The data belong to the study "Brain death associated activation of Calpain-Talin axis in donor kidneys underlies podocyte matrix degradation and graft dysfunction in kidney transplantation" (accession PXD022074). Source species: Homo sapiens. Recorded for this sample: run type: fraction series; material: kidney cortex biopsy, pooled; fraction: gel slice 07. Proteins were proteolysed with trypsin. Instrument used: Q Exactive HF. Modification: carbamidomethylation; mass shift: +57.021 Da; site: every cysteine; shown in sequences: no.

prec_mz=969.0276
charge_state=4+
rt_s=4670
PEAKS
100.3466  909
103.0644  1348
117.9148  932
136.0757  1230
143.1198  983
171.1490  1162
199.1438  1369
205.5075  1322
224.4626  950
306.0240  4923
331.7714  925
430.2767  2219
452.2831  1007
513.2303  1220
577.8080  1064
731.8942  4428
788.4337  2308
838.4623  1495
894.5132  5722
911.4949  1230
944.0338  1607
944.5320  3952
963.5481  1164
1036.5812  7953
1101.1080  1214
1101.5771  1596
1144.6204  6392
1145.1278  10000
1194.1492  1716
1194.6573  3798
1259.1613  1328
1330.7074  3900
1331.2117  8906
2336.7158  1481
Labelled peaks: 430.2767 is y4, 963.5481 is y9, 731.8942 is y14(2+), 788.4337 is y15(2+), 894.5132 is y17(2+), 944.0338 is y18(2+), 1036.5812 is y20(2+), 1101.1080 is y21(2+), 1144.6204 is y22(2+), 1194.1492 is y23(2+), 1330.7074 is y26(2+), 199.1438 is b2, 452.2831 is b5-H2O, 171.1490 is a2, 1145.1278 is y22(2+) iso1, 1194.6573 is y23(2+) iso1, 1331.2117 is y26(2+) iso1
What it could be:
* VVASLLTLMDGIGSEVSEGQVLVLGATNRPHALDAALR - 90%
Mods: none
Formula: C168H286N48O54S
Theoretical neutral mass: 3872.0830 Da
Precursor mass error: -0.4 ppm
Bond coverage: 12 of 37
From protein: ATPase family gene 2 protein homolog A (AFG2A, Q8NB90)
Position in protein: 473-510
Order not fixed by the main ion series: A3-I12, G13-E15, G19-Q20, L22-V23, G25-R29, P30-D34, A35-R38